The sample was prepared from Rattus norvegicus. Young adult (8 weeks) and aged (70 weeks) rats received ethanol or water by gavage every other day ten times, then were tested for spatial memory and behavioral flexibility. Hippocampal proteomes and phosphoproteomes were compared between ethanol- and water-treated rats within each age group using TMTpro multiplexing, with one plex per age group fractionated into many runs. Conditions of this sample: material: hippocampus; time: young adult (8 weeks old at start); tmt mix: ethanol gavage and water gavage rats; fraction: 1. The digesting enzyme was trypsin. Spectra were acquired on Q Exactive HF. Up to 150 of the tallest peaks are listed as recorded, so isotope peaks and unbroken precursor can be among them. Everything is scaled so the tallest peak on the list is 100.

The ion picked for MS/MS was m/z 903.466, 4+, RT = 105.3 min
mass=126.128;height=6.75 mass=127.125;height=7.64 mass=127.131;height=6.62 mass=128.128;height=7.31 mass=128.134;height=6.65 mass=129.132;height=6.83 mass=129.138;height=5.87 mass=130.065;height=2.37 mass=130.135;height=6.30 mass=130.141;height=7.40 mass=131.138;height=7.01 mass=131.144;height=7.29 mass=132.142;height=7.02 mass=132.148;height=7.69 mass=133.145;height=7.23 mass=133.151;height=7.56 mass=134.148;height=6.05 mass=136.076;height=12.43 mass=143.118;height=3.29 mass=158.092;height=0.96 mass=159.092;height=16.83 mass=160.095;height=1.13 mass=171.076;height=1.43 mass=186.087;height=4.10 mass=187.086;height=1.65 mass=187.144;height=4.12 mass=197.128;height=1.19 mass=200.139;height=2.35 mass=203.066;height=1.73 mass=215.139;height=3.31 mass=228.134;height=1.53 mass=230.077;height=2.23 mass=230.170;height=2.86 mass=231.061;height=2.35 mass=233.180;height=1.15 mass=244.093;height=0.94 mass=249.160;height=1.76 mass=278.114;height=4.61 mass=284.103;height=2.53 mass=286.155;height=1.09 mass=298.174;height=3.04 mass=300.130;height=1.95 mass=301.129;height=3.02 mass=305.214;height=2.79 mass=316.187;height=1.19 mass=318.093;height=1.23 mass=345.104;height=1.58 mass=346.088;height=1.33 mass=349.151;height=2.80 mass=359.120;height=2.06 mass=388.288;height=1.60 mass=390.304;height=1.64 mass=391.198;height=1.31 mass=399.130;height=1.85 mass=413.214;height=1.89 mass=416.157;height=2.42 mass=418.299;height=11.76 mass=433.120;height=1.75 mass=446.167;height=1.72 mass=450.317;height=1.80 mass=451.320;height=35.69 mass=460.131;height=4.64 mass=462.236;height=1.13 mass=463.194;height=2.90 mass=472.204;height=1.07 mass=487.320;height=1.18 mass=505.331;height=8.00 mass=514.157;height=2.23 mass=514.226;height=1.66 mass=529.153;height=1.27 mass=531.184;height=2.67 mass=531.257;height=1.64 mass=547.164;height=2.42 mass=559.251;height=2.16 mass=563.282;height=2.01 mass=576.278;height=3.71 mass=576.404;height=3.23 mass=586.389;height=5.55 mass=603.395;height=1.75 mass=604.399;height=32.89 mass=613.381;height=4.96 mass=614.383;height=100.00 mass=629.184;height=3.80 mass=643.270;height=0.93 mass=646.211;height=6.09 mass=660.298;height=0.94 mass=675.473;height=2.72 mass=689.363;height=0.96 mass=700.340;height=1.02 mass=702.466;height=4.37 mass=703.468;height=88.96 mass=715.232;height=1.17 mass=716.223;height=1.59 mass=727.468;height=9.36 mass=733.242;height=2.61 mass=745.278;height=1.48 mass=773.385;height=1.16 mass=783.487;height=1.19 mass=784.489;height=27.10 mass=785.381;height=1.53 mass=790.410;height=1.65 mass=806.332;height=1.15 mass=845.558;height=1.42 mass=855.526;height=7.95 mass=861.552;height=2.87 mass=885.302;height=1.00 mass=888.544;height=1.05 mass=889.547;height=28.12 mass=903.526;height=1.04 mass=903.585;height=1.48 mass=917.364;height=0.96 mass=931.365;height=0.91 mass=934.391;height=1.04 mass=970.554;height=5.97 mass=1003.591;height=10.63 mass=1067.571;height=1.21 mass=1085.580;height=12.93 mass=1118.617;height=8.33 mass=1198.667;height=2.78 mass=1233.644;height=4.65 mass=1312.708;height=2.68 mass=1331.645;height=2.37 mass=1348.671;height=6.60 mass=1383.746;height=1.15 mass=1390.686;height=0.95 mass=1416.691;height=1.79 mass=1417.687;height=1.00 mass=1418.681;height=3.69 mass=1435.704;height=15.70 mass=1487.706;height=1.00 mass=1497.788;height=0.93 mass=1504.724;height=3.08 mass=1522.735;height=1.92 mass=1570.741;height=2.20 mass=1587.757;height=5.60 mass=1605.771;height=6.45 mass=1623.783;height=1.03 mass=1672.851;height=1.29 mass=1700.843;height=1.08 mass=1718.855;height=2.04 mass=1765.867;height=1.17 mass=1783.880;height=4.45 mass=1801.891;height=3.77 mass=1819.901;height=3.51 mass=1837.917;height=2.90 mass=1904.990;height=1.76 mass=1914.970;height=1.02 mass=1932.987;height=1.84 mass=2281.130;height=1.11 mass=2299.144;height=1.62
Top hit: (tmtpro)-ISVVWNDDDSSTLTIYNANIDDAGIYK(tmtpro) - confident
Modifications: a TMTpro tag on the N-terminus and a TMTpro tag on K27; Molecular formula: C148[13C]14H250N34[15N]4O54; Explained intensity: 85%; Backbone bonds with an ion: 24 of 26; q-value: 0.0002; From protein: Neural cell adhesion molecule 1 (Ncam1, P13596); Organism: Rattus norvegicus; Observed mass: 3609.835 Da; Order taken from the database: L13-T14, I15-Y16
Peak identities:
m/z 614.383: y2
m/z 703.468: b4
m/z 451.320: y1
m/z 604.399: b3
m/z 889.547: b5
m/z 784.489: y4
m/z 159.092: imm W
m/z 1435.704: b10
m/z 1085.580: y7
m/z 136.076: imm Y
m/z 418.299: b1
m/z 1003.591: b6
m/z 727.468: y3
m/z 1118.617: b7
m/z 505.331: b2
m/z 855.526: y5
m/z 132.148: reporter
m/z 127.125: reporter
m/z 133.151: reporter
m/z 130.141: reporter
m/z 128.128: reporter
m/z 131.144: reporter
m/z 133.145: reporter
m/z 132.142: reporter
m/z 131.138: reporter
m/z 129.132: reporter
m/z 126.128: reporter
m/z 128.134: reporter
m/z 127.131: reporter
m/z 1348.671: b9
m/z 1605.771: b12-18
m/z 130.135: reporter
m/z 134.148: reporter
m/z 970.554: y6
m/z 129.138: reporter
m/z 586.389: b3-18
m/z 1233.644: b8
m/z 460.131: internal-NDDD
m/z 278.114: internal-YN
m/z 187.144: internal-TL-28
m/z 186.087: internal-NA
m/z 1418.681: b10-17
m/z 1819.901: b14-18
m/z 215.139: internal-TL
m/z 576.404: a3
m/z 1504.724: b11-18
m/z 298.174: internal-TLT-18
m/z 301.129: internal-WN
m/z 1837.917: b14
m/z 463.194: internal-YNAN
m/z 861.552: a5
m/z 349.151: internal-YNA
m/z 305.214: intact tag
m/z 1198.667: y8
m/z 675.473: a4
m/z 1312.708: y9
m/z 531.184: internal-WNDD
m/z 416.157: internal-WND
m/z 1331.645: b9-17
m/z 200.139: internal-NI-28
m/z 231.061: internal-DD
m/z 230.077: internal-ND
m/z 359.120: internal-DDAG
m/z 1718.855: b13-18
m/z 300.130: internal-NAN
m/z 1522.735: b11
m/z 413.214: internal-NANI
m/z 1932.987: b15-18
m/z 433.120: internal-DDDS
m/z 203.066: internal-DS
m/z 390.304: a1
m/z 2299.144: b18
m/z 345.104: internal-NDD
m/z 228.134: internal-NI
m/z 346.088: internal-DDD
m/z 391.198: internal-IYN
m/z 318.093: internal-DDS
m/z 1067.571: y7-18
m/z 197.128: internal-TL-18
m/z 316.187: internal-TLT
m/z 487.320: b2-18
m/z 1383.746: y10
m/z 462.236: internal-IYNA
m/z 160.095: imm W 13C
m/z 2281.130: b18-18
m/z 286.155: internal-VW
m/z 1623.783: b12
m/z 158.092: internal-NA-28
m/z 244.093: internal-DAG
m/z 1497.788: y11